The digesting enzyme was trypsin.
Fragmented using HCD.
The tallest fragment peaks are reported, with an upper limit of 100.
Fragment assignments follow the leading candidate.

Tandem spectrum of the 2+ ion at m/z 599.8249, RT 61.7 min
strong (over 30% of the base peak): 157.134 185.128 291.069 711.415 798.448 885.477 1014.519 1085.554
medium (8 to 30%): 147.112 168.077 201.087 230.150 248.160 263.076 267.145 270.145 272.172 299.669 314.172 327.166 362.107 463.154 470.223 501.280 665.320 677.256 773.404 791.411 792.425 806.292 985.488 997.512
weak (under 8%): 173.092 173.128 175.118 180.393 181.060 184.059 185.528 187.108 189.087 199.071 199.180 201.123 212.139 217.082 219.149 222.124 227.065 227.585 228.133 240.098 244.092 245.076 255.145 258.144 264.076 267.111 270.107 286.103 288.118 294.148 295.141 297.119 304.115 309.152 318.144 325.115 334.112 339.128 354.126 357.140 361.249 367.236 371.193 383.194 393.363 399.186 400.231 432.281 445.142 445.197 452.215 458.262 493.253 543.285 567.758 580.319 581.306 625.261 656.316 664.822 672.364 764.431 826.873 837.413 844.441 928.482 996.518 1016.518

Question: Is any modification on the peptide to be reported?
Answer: No reportable modification.

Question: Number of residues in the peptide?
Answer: Its length is 11 residues.

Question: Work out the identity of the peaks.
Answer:
m/z 175.118: y1 +R
m/z 272.172: y2 +P
m/z 400.231: y3 +Q
m/z 501.280: y4 +T
m/z 299.669: y5^2 +P
m/z 711.415: y6 +L
m/z 798.448: y7 +S
m/z 885.477: y8 +S
m/z 1014.519: y9 +E
m/z 1085.554: y10 +A
m/z 543.285: y10^2
m/z 185.128: b2 +LA
m/z 314.172: b3 +E
m/z 255.145: y2-17
m/z 580.319: y5-18
m/z 581.306: y5-17
m/z 996.518: y9-18
m/z 383.194: b4-18
m/z 470.223: b5-18
m/z 157.134: a2
m/z 173.092: internal AE-28
m/z 173.128: internal SL-28
m/z 189.087: internal ES-28
m/z 199.071: internal ES-18
m/z 201.087: internal AE
m/z 201.123: internal SL
m/z 217.082: internal ES
m/z 270.107: internal AES-18
m/z 286.103: internal ESS-18
m/z 288.118: internal AES
m/z 304.115: internal ESS
m/z 327.166: internal PTQ

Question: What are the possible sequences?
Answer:
1. LAESSLPTQPR, probability 99%

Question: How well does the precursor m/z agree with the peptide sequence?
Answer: The error is -0.1 ppm relative to the theoretical m/z of 599.8250.

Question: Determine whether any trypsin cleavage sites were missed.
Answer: The peptide contains none.